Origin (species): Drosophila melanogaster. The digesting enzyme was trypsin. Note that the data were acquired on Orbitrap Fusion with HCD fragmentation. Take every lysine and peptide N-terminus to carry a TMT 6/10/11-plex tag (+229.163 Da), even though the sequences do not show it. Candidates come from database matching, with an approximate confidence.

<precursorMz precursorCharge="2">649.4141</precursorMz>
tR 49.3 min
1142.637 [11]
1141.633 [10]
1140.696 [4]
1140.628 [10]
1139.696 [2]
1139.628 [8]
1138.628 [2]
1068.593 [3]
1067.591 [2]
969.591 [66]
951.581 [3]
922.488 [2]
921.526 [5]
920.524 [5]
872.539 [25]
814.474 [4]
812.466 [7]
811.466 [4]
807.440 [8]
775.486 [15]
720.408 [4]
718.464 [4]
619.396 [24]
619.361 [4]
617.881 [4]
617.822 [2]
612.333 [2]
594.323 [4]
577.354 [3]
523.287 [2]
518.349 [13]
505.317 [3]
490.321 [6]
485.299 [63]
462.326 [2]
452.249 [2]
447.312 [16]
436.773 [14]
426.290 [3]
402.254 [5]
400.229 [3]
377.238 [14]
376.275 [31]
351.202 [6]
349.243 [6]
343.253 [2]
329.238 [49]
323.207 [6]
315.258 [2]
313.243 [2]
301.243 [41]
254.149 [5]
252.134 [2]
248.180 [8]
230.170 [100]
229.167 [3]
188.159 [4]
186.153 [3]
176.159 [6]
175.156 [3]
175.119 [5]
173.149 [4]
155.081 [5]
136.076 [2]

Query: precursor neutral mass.
The expression (m/z − 1.00728) × 2 evaluates to 1296.814 Da.

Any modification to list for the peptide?
No modifications to list.

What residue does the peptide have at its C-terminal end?
Lysine (K).

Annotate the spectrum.
376.275  y1
447.312  y2
518.349  y3
619.396  y4
718.464  y5
775.486  y6
872.539  y7
436.773  y7(2+)
969.591  y8
485.299  y8(2+)
329.238  b1
426.290  b2
951.581  y8-H2O
301.243  a1
155.081  internal PG
252.134  internal PPG
254.149  internal PGV
351.202  internal PPGV
452.249  internal PPGVT
523.287  internal PPGVTA
230.170  intact tag

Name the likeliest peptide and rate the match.
1) VPPGVTAAK (confidence 99%)